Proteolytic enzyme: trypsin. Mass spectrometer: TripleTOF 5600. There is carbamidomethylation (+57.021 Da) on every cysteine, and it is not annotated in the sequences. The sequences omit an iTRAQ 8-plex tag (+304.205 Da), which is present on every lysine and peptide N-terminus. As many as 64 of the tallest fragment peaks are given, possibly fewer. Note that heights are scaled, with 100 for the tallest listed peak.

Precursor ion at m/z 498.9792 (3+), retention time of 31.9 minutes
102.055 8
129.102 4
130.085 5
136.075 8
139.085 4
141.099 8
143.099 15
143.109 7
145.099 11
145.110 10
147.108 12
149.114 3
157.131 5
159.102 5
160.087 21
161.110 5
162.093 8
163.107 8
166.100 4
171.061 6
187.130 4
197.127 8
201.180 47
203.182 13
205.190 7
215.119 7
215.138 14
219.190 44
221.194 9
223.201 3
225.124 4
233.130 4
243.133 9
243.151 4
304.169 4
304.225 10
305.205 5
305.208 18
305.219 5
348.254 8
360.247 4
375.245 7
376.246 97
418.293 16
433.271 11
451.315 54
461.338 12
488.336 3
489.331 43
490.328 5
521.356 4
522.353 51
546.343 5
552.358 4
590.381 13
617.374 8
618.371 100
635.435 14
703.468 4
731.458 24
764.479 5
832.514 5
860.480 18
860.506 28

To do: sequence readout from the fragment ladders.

In neutral form, the 3+ precursor at m/z 498.9792 has a mass of 1493.916 Da.

With water plus a proton (19.018) as the starting point, the y ladder from the C-terminus reads:
y1 451.315: +432.297 = K(+304.21)
y2 522.353: +71.038 = A
y3 635.435: +113.082 = L/I
y4 764.479: +129.044 = E
Intact peptide (MH+) less the final y ion: 730.44 = an unassigned stretch

b series, reading in from the N-terminus, initial value a proton (1.007):
b1 376.246: +375.239 = A with the terminal +304.21
b2 489.331: +113.085 = L/I
b3 618.371: +129.040 = E
b4 731.458: +113.087 = L/I
b5 860.506: +129.048 = E
Mass difference, last b ion to MH+ minus H2O: 616.41 = an unassigned stretch

Matched to AIEIELAK, 1493.928 Da calc. The masses do not tell L from I, so that choice is not read from the ladders.

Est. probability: 99%
Peak assignments:
E immonium	102.055
int(IE-28)	215.138
int(IE-18)	225.124
int(IE)	243.133
tag ion	305.208
a1	348.254
b1	376.246
y1	451.315
a2	461.338
b2	489.331
y2	522.353
a3	590.381
b3	618.371
y3	635.435
b4	731.458
y4	764.479
b5	860.506